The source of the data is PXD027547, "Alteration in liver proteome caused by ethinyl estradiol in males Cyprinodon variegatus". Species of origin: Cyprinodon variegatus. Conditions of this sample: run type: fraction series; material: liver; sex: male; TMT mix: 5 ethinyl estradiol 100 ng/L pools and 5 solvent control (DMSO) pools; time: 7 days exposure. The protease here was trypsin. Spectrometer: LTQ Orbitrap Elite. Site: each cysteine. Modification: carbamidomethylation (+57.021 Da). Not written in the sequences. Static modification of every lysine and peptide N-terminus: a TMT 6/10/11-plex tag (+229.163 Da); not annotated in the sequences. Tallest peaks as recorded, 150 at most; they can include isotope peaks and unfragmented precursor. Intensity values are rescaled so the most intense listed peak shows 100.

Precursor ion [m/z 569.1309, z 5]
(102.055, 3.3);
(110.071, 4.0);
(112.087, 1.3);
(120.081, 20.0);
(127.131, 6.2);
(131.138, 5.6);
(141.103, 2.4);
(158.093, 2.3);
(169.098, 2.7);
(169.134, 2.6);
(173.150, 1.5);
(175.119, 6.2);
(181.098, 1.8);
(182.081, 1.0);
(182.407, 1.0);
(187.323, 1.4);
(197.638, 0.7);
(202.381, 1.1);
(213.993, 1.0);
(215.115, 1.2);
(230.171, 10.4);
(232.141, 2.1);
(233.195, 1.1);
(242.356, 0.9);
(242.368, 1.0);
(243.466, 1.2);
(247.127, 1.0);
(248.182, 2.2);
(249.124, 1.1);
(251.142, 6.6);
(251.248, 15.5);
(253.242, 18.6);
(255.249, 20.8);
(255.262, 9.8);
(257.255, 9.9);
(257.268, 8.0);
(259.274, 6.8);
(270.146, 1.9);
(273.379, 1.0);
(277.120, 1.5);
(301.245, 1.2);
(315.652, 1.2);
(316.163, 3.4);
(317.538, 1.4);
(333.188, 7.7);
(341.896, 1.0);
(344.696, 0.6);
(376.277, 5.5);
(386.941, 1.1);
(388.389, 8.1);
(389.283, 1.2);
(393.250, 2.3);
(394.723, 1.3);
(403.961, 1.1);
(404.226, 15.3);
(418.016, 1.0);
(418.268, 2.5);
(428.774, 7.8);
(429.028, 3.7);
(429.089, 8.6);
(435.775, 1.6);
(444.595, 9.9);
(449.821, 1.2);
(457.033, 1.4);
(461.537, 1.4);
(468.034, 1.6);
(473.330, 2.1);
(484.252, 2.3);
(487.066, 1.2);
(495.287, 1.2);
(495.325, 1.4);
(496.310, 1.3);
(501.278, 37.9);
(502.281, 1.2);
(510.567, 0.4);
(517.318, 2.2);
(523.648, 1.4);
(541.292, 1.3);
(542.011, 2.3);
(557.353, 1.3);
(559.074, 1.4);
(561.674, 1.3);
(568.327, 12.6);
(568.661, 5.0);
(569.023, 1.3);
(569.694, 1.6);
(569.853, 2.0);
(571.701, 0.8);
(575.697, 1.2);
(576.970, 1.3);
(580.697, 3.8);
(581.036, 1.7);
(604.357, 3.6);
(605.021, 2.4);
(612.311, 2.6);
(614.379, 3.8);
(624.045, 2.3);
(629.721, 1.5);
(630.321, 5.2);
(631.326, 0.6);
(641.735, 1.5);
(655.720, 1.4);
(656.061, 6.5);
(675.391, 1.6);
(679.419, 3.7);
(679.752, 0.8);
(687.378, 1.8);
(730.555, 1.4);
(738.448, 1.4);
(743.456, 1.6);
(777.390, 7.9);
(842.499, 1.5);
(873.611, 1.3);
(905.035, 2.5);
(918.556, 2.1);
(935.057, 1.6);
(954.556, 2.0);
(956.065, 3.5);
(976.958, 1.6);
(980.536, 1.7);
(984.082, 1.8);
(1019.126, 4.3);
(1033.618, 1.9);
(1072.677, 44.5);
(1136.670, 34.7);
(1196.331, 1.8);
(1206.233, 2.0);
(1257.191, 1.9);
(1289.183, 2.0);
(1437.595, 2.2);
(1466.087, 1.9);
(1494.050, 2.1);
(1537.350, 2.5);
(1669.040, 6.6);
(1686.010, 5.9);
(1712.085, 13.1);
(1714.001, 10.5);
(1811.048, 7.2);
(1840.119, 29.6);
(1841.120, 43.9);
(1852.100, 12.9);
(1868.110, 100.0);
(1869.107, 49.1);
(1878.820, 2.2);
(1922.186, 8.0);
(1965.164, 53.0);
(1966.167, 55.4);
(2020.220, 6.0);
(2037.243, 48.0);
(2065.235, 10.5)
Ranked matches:
#1 VKPREEKNAEPVFEPATGR 0.99
Calculated monoisotopic mass: 2840.6117 Da; Precursor mass error: +2.3 ppm; Cleavages seen: 12 of 18; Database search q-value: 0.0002; Source protein: Aldehyde dehydrogenase 9 family, member A1a, tandem duplicate 2 (A0A3Q2CWT6); Protein's organism: Cyprinodon variegatus; Measured neutral mass: 2840.618 Da
Annotation:
175.119 → y1
232.141 → y2
333.188 → y3
404.226 → y4
501.278 → y5
251.142 → y5^2+
630.321 → y6
777.390 → y7
1257.191 → y18^2+
1669.040 → b8
580.697 → b9^3+
935.057 → b10^2+
656.061 → b11^3+
2065.235 → b12
158.093 → y1-17
215.115 → y2-17
316.163 → y3-17
484.252 → y5-17
612.311 → y6-18
1852.100 → b10-17
301.245 → a1
2037.243 → a12
102.055 → Imm-E
112.087 → Imm-R-17
120.081 → Imm-F
230.171 → cleaved tag
127.131 → reporter
131.138 → reporter
502.281 → y5 13C
581.036 → b9^3+ 13C
631.326 → y6 13C